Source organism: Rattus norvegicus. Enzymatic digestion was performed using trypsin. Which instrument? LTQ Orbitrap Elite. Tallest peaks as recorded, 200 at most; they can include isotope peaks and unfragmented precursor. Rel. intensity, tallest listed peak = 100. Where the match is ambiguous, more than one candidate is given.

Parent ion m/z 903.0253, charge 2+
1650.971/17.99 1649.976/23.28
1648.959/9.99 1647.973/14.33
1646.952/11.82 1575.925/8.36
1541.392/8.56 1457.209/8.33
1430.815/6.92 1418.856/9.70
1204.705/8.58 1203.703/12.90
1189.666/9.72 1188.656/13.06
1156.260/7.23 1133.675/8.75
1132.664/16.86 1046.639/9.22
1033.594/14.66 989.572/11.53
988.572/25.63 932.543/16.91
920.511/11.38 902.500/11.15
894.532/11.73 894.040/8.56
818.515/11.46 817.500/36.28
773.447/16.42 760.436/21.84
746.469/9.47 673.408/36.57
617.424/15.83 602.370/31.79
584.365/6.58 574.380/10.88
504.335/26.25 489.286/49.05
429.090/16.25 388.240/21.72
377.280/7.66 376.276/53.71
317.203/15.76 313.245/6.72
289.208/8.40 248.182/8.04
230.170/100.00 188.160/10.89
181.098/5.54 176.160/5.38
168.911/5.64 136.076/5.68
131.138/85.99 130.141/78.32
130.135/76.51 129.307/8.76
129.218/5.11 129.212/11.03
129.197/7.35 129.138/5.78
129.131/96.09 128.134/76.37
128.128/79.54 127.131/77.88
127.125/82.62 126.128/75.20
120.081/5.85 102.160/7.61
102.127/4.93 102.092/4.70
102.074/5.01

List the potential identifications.
[TMT6plex]-SATLASIDAELQK[TMT6plex] - 99%

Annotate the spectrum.
126.128 [tag reporter] | 127.125 [tag reporter] | 127.131 [tag reporter] | 128.128 [tag reporter] | 128.134 [tag reporter] | 129.131 [tag reporter] | 129.138 [tag reporter] | 130.135 [tag reporter] | 130.141 [tag reporter] | 131.138 [tag reporter] | 230.170 [whole tag] | 289.208 [a_1] | 317.203 [b_1] | 376.276 [y_1] | 377.280 [y_1 isotope] | 388.240 [b_2] | 489.286 [b_3] | 504.335 [y_2] | 574.380 [a_4] | 584.365 [b_4-H2O] | 602.370 [b_4] | 617.424 [y_3] | 673.408 [b_5] | 746.469 [y_4] | 760.436 [b_6] | 817.500 [y_5] | 932.543 [y_6]

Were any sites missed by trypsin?
Zero.

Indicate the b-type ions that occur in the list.
b1, b2, b3, b4, b5 and b6.

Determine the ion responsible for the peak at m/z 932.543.
It is y_6 at m/z 932.543: the last 6 residues (DAELQK), charge 1+.